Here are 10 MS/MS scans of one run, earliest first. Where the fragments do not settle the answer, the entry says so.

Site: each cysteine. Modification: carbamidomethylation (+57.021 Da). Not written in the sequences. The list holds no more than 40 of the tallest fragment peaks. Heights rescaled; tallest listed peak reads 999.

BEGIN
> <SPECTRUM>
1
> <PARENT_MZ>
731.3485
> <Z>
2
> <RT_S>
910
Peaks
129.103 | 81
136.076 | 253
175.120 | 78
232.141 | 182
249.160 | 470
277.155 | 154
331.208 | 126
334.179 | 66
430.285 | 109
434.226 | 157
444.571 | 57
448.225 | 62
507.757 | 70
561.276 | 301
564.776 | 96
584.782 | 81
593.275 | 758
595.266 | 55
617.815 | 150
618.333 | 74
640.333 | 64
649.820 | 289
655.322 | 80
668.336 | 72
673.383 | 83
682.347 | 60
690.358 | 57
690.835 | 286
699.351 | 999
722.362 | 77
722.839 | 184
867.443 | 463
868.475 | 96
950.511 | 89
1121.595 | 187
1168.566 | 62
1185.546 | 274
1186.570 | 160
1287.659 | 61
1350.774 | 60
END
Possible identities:
#1 YIGNM[Oxidation]HGNEVVGR	99%
Chemical formula: C61H96N20O20S; Intensity explained: 70%; Backbone bonds with an ion: 9 of 12; Organism: Homo sapiens
Labelled peaks: 175.120 [y1], 232.141 [y2], 331.208 [y3], 430.285 [y4], 867.443 [y8], 434.226 [y8^2], 1185.546 [y11], 593.275 [y11^2], 649.820 [y12^2], 277.155 [b2], 334.179 [b3], 448.225 [b4], 595.266 [b5], 561.276 [y11-CH4SO^2], 249.160 [a2], 699.351 [parent-CH4SO^2], 722.839 [parent-NH3^2], 136.076 [imm(Y)]

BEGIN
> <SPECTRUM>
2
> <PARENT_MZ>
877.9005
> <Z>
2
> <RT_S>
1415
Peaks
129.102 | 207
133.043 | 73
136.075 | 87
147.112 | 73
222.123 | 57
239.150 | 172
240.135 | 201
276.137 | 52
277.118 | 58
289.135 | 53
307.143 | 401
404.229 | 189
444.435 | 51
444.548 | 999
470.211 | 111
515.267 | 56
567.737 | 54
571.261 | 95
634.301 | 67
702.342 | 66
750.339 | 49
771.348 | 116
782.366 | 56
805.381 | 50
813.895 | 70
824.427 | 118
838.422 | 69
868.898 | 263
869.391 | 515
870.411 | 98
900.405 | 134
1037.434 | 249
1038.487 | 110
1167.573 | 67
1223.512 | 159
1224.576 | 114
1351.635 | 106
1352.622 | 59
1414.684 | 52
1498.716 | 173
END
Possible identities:
#1 QKFQWHEAETYCK	99%
Chemical formula: C79H111N21O23S; Intensity explained: 54%; Backbone bonds with an ion: 7 of 12; Organism: Homo sapiens
Labelled peaks: 147.112 [y1], 307.143 [y2], 470.211 [y3], 571.261 [y4], 1037.434 [y8], 1223.512 [y9], 404.229 [b3], 129.102 [y1-H2O], 289.135 [y2-H2O], 239.150 [b2-H2O], 240.135 [b2-NH3], 515.267 [b4-NH3], 1038.487 [b8-NH3], 634.301 [b10-H2O^2], 868.898 [parent-H2O^2], 869.391 [parent-NH3^2], 133.043 [imm(C(cam))], 136.075 [imm(Y)]

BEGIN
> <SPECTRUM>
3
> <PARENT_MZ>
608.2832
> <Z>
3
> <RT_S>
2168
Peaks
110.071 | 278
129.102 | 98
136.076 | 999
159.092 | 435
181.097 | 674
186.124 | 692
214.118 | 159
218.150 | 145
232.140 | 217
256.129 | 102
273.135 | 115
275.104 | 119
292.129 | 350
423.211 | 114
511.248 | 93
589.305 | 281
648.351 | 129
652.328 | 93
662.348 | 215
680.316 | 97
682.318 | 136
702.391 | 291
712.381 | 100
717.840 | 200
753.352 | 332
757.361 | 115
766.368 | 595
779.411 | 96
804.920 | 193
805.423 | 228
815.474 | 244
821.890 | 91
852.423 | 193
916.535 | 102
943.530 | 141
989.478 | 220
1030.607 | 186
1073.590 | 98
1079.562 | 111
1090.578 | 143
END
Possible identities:
#1 YQPGTWTHVAATYDGR	90%
Chemical formula: C82H115N23O25; Intensity explained: 50%; Backbone bonds with an ion: 7 of 15; Organism: Homo sapiens
Labelled peaks: 232.140 [y2], 682.318 [y6], 753.352 [y7], 852.423 [y8], 989.478 [y9], 717.840 [y13^2], 766.368 [y14^2], 511.248 [y14^3], 292.129 [b2], 757.361 [y14-H2O^2], 821.890 [y15-NH3^2], 275.104 [b2-NH3], 256.129 [internal PGT], 680.316 [internal PGTWTH], 110.071 [imm(H)], 136.076 [imm(Y)], 159.092 [imm(W)]

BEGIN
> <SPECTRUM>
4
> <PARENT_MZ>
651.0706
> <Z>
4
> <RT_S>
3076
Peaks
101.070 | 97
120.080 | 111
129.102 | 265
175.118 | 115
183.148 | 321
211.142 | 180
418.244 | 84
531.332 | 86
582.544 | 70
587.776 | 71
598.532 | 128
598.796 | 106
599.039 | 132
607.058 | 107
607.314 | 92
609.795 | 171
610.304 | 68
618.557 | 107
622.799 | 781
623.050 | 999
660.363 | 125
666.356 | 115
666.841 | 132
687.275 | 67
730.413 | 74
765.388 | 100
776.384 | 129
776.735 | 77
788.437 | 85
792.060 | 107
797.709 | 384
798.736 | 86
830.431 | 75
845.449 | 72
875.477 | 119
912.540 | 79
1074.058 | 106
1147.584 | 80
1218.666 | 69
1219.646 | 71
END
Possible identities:
#1 LPPM[Oxidation]SEELNDKIDDLSQEIKDR	90%
Chemical formula: C109H181N29O42S; Intensity explained: 58%; Backbone bonds with an ion: 8 of 21; Organism: Homo sapiens
Labelled peaks: 175.118 [y1], 418.244 [y3], 531.332 [y4], 660.363 [y5], 788.437 [y6], 609.795 [y10^2], 797.709 [y20^3], 598.532 [y20^4], 622.799 [y21^4], 211.142 [b2], 1147.584 [b20-H2O^2], 183.148 [a2], 101.070 [imm(Q)], 623.050 [y21^4 M+1]

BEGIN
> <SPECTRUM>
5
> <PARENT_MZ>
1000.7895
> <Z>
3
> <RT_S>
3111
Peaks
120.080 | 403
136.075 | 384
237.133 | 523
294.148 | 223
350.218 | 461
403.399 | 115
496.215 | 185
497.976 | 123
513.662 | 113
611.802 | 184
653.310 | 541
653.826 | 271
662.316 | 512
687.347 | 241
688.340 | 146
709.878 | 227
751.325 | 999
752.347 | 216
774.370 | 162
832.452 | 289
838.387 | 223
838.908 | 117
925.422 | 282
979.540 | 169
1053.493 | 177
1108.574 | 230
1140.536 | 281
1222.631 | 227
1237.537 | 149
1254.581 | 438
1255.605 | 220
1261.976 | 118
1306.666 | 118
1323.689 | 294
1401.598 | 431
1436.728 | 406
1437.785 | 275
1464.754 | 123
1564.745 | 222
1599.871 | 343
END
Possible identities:
#1 VHLPQEGAFENTLYFNSQSSPGTSDM[Oxidation]K	90%
Chemical formula: C130H194N34O46S; Intensity explained: 49%; Backbone bonds with an ion: 9 of 26; Organism: Homo sapiens
Labelled peaks: 294.148 [y2], 496.215 [y4], 751.325 [y7], 1401.598 [y13], 237.133 [b2], 350.218 [b3], 611.802 [b11^2], 662.316 [b12^2], 1436.728 [b13], 687.347 [b6-NH3], 653.310 [b12-H2O^2], 120.080 [imm(F)], 136.075 [imm(Y)]

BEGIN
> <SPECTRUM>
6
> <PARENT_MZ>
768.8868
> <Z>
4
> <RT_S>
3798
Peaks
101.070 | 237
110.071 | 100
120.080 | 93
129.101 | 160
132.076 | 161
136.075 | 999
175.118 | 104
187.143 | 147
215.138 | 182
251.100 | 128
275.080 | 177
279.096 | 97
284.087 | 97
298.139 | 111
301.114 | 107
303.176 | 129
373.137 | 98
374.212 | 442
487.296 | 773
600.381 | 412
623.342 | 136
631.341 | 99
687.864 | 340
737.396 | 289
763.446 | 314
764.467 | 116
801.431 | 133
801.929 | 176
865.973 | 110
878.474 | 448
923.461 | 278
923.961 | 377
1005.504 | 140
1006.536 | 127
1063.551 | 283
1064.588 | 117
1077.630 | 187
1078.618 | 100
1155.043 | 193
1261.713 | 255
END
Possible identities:
#1 LEKDILDHLPAEVQEDYGQDYILAQR selected as M+1	90%
Chemical formula: C136H211N35O46; Intensity explained: 77%; Backbone bonds with an ion: 14 of 25; Organism: Homo sapiens
Labelled peaks: 175.118 [y1], 303.176 [y2], 374.212 [y3], 487.296 [y4], 600.381 [y5], 763.446 [y6], 878.474 [y7], 1006.536 [y8], 1063.551 [y9], 623.342 [b11^2], 687.864 [b12^2], 737.396 [b13^2], 801.431 [b14^2], 923.461 [b16^2], 1155.043 [b20^2], 215.138 [a2], 251.100 [internal DY-CO], 279.096 [internal DY], 298.139 [internal PAE], 301.114 [internal GQD], 101.070 [imm(Q)], 110.071 [imm(H)], 136.075 [imm(Y)], 801.929 [b14^2 M+1], 923.961 [b16^2 M+1]

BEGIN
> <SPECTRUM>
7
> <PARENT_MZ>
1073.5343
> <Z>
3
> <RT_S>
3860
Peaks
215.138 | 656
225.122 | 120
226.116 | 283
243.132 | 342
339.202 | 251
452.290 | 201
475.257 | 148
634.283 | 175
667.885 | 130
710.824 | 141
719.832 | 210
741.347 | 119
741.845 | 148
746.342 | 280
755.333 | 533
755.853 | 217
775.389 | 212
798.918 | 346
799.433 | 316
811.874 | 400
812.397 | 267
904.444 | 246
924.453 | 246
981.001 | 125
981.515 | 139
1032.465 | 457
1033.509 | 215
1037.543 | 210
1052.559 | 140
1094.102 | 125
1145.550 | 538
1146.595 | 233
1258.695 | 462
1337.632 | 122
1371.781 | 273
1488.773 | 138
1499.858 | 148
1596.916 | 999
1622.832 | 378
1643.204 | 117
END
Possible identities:
#1 EILSDM[Oxidation]ETHGAHTALPQLLLQENWDNVK	60%
Labelled peaks: 1032.465 [y8], 1145.550 [y9], 798.918 [y13^2], 243.132 [b2], 755.333 [b14^2], 811.874 [b15^2], 225.122 [b2-H2O], 215.138 [a2], 339.202 [internal LPQ]

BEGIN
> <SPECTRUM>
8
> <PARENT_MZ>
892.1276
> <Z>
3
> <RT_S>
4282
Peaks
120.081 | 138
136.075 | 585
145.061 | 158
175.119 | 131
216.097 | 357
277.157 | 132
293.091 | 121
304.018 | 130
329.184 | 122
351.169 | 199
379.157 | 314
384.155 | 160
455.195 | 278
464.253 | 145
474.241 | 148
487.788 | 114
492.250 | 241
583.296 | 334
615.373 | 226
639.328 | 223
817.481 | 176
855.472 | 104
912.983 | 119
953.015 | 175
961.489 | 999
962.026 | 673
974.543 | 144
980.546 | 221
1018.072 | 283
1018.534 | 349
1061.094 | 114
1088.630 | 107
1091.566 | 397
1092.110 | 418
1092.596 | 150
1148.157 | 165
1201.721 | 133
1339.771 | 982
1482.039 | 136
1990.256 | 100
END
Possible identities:
#1 SGAYLFLPDGNAKPYVYTTPPFVR selected as M+1	90%
Chemical formula: C128H185N29O34; Intensity explained: 37%; Backbone bonds with an ion: 8 of 23; Organism: Homo sapiens
Labelled peaks: 175.119 [y1], 615.373 [y5], 912.983 [y16^2], 961.489 [y17^2], 1091.566 [y19^2], 145.061 [b2], 216.097 [b3], 379.157 [b4], 492.250 [b5], 474.241 [b5-H2O], 120.081 [imm(F)], 136.075 [imm(Y)]

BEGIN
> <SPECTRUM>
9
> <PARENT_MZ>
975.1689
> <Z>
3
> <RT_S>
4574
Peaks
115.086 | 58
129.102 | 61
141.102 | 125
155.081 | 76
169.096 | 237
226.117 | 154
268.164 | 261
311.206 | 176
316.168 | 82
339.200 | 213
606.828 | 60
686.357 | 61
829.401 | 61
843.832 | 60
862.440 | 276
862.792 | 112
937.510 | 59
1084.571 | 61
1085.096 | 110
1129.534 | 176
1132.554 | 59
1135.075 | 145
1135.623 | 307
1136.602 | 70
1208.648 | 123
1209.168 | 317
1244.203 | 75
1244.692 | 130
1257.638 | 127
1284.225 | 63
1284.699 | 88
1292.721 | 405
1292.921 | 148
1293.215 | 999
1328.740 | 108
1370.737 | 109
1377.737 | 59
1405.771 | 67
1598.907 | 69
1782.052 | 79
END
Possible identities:
#1 IGPAPAFTGDTIALNIIKGNEEGYFGTR selected as M+1	60%
Labelled peaks: 1084.571 [y20^2], 1135.075 [y21^2], 268.164 [b3], 339.200 [b4], 316.168 [y3-NH3], 311.206 [a4]

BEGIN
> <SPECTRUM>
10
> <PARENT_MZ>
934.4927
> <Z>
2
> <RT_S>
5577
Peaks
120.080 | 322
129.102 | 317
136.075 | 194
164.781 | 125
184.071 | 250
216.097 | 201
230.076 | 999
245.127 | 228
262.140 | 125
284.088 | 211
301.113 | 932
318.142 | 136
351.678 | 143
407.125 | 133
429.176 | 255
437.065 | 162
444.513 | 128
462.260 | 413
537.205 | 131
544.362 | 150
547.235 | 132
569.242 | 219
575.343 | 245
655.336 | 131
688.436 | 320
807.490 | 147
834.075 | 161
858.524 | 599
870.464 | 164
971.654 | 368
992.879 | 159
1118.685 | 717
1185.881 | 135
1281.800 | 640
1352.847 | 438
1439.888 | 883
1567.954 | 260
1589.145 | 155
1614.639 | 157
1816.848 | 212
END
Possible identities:
#1 NDAQSAYFIGLLISLDK	99%
Chemical formula: C85H134N20O27; Intensity explained: 51%; Backbone bonds with an ion: 9 of 16; Organism: Homo sapiens
Labelled peaks: 262.140 [y2], 462.260 [y4], 575.343 [y5], 688.436 [y6], 858.524 [y8], 1118.685 [y10], 230.076 [b2], 301.113 [b3], 429.176 [b4], 129.102 [y1-H2O], 284.088 [b3-NH3], 569.242 [b6-H2O], 216.097 [internal QS], 120.080 [imm(F)], 136.075 [imm(Y)]

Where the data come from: Origin (species): Homo sapiens. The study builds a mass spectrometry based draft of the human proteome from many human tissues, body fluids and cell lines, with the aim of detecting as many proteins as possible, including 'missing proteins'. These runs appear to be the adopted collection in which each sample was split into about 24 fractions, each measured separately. The digestion used trypsin. Fragmentation used: HCD.